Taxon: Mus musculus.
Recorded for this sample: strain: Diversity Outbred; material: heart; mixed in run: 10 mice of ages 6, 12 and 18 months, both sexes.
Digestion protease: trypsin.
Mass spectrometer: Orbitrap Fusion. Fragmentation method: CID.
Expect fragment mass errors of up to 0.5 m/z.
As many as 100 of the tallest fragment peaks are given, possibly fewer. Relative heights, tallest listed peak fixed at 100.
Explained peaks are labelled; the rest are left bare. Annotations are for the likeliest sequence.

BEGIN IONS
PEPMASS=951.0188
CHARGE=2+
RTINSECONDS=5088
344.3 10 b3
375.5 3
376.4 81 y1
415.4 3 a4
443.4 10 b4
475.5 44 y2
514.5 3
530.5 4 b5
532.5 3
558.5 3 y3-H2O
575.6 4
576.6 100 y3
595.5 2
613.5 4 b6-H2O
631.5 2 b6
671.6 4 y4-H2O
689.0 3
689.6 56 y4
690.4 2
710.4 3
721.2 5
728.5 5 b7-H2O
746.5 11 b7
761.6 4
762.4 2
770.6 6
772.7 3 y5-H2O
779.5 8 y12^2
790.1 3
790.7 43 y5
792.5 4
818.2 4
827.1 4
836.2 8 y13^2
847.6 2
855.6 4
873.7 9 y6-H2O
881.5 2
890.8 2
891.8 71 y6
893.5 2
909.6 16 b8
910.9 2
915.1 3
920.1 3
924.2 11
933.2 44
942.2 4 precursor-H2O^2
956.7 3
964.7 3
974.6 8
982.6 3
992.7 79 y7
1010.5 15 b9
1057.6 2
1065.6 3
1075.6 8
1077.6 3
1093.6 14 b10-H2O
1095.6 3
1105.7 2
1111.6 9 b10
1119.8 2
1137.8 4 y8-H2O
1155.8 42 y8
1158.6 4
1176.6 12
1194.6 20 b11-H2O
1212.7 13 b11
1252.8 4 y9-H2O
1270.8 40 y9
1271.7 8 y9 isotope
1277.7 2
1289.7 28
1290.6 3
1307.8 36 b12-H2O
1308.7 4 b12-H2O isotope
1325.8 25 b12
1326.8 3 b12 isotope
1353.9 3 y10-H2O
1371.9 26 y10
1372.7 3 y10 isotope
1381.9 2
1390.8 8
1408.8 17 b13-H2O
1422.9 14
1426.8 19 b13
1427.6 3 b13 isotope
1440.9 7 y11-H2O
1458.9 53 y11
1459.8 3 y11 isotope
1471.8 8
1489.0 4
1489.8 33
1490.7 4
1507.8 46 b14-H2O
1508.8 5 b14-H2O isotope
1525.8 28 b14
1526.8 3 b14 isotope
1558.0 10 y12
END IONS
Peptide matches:
1. TEIVSTDYTTTLTVK[TMT6plex], 99%
Modified residues: a TMT 6/10/11-plex tag on K15
Molecular formula: C81[13C]4H142N17[15N]O30
Intensity explained: 78%
Protein match: Titin (Ttn, A2ASS6)
Species: Mus musculus
Observed mass: 1900.023 Da
Residues the ladder does not order: T1-E2